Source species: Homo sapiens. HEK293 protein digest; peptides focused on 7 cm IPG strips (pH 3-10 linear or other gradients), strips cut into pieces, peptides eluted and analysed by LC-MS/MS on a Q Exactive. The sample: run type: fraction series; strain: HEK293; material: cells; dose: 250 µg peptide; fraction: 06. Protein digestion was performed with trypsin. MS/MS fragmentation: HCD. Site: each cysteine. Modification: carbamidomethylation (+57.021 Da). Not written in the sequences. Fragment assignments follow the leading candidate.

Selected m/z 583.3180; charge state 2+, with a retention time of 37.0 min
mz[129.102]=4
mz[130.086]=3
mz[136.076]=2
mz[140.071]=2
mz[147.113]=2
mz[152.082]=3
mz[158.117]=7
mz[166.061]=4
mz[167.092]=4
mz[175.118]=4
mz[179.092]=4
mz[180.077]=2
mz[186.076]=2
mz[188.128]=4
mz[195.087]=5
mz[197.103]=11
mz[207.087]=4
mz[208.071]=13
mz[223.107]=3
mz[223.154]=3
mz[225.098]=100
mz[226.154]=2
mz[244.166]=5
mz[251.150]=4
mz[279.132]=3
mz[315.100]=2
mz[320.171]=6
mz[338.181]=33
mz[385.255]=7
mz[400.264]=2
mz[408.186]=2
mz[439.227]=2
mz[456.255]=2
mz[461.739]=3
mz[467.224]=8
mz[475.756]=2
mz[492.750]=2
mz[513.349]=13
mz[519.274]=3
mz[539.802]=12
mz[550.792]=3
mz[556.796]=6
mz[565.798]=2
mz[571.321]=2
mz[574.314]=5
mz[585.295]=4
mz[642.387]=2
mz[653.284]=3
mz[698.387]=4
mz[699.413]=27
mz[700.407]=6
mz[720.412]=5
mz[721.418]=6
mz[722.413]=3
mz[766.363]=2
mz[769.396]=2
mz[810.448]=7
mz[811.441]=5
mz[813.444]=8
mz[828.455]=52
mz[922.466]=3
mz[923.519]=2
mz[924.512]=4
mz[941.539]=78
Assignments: b2 225.098, y8 941.539, y7 828.455, b3 338.181, y6 699.413, y4 513.349, y9(2+) 539.802, a2 197.103, b4 467.224, y7-H2O 810.448, b3-H2O 320.171, y2 244.166, precursor-H2O(2+) 574.314, internal HL 251.150, b2-H2O 207.087, y8-NH3 924.512, y1-H2O 129.102, b8 922.466, b6 653.284, b8(2+) 461.739, y1-NH3 130.086, internal HL-CO 223.154, y8-H2O 923.519, internal GELR 456.255, y1 147.113, y3 400.264, y5 642.387, a4 439.227, y2-H2O 226.154
First choice: SHLEGELRPK, confident, 99%
Modifications: none | Molecular formula: C50H84N16O16 | Monoisotopic mass: 1164.6251 Da | Explained intensity: 75% | Source protein: Nuclear receptor corepressor 2 (NCOR2, Q9Y618) | Order not shown by the fragments: none